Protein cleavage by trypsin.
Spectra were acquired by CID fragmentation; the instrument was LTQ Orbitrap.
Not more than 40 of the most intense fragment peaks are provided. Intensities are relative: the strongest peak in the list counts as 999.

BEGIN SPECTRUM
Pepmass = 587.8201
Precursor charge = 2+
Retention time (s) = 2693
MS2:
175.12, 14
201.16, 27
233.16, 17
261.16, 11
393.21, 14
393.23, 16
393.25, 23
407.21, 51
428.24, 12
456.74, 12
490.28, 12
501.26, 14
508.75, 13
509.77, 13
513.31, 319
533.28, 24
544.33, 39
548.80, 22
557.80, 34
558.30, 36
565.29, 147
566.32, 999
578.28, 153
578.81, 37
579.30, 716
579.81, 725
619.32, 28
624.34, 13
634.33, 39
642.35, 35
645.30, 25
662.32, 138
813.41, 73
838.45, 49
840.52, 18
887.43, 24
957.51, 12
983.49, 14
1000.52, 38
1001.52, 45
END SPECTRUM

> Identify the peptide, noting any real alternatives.
[+43.0058]-LYGREPQLR
Conf.: 0.85
Alternative assignments: another sequence or form (confidence 0.15)

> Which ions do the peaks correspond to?
  175.12 y1
  428.24 y7^2+
  501.26 y8-17^2+
  509.77 y8^2+
  513.31 y4
  533.28 b4
  578.81 prec-18^2+
  579.30 prec-17^2+
  579.81 prec-17^2+ iso1
  624.34 y5-18
  634.33 a5
  642.35 y5
  645.30 b5-17
  662.32 b5
  838.45 y7-17
  887.43 b7
  983.49 b8-17
  1000.52 b8
  1001.52 y8-17